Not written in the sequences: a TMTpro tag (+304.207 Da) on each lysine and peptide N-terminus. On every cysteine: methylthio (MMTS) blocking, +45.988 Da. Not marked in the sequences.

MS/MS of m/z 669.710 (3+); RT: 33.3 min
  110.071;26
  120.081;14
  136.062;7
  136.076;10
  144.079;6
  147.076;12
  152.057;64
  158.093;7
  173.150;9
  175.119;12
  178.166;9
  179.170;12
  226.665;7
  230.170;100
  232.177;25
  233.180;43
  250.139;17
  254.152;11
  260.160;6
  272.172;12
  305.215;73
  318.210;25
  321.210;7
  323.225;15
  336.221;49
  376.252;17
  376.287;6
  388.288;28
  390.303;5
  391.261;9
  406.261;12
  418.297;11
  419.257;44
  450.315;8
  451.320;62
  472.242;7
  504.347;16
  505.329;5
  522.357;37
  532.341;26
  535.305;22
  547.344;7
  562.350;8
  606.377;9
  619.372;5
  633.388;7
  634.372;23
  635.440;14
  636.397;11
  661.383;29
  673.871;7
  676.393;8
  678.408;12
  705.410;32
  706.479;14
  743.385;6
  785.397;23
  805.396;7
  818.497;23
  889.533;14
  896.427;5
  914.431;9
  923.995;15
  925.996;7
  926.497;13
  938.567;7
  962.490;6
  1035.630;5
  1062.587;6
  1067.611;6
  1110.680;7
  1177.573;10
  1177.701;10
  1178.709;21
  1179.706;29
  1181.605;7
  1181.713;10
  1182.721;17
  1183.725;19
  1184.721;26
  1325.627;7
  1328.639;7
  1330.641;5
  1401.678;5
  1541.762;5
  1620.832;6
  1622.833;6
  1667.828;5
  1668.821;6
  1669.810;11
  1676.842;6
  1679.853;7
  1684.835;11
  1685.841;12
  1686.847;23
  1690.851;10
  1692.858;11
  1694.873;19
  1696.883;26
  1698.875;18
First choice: NIEKECNAK, 99%
PTMs: only the fixed ones | Calculated monoisotopic mass: 2006.1111 Da | Explained intensity: 24% | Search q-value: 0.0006 | Order taken from the database: none
Peak identities:
305.215: cleaved tag
391.261: a1
419.257: b1
451.320: y1
504.347: a2
505.329: y2-NH3
522.357: y2
532.341: b2
547.344: b4^2
619.372: y3-NH3
633.388: a3
636.397: y3
661.383: b3
673.871: y6^2
743.385: b7^2
785.397: y4
896.427: y5-H2O
914.431: y5

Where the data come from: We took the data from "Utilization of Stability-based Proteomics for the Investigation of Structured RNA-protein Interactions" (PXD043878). This one is from Homo sapiens. Experimental condition: strain: LNCaP; material: nuclear lysate. Peptides were produced with trypsin as the protease. MS2 spectra: HCD, acquired on Orbitrap Exploris 480.